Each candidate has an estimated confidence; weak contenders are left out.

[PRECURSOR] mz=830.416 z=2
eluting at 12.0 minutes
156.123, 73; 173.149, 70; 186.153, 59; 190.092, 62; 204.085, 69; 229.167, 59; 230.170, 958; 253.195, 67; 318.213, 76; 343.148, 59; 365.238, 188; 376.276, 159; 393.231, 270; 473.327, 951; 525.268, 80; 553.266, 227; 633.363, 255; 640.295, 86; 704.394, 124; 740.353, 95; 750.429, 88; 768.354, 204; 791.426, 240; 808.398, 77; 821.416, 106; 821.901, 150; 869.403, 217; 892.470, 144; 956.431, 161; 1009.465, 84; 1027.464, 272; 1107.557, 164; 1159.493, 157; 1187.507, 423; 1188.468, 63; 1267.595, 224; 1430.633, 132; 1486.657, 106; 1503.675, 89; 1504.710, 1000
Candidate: [TMT6plex]-YC[Carbamidomethyl]SQTSAC[Carbamidomethyl]PK[TMT6plex]
Match confidence: 0.99
Modified residues: a TMT 6/10/11-plex tag on the N-terminus, carbamidomethylation on C2, carbamidomethylation on C8 and a TMT 6/10/11-plex tag on K10; Intensity explained: 72%; Backbone bonds with an ion: 9 of 9; Precursor neutral mass: 1658.817 Da; Order taken from the database: none
Assignments:
376.276  y1
473.327  y2
633.363  y3
704.394  y4
791.426  y5
892.470  y6
1107.557  y8
1267.595  y9
393.231  b1
553.266  b2
640.295  b3
768.354  b4
869.403  b5
956.431  b6
1027.464  b7
1187.507  b8
1009.465  b7-18
365.238  a1
525.268  a2
740.353  a4
821.416  precursor-18^2
821.901  precursor-17^2
230.170  whole tag

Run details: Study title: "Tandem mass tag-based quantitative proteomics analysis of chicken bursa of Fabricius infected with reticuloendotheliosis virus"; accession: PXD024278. Taxon: Gallus gallus. Recorded for this sample: strain: specific-pathogen-free chicken; material: bursa of Fabricius; fraction: 5. Digestion protease: trypsin. Fragmentation: HCD; instrument: Q Exactive Plus.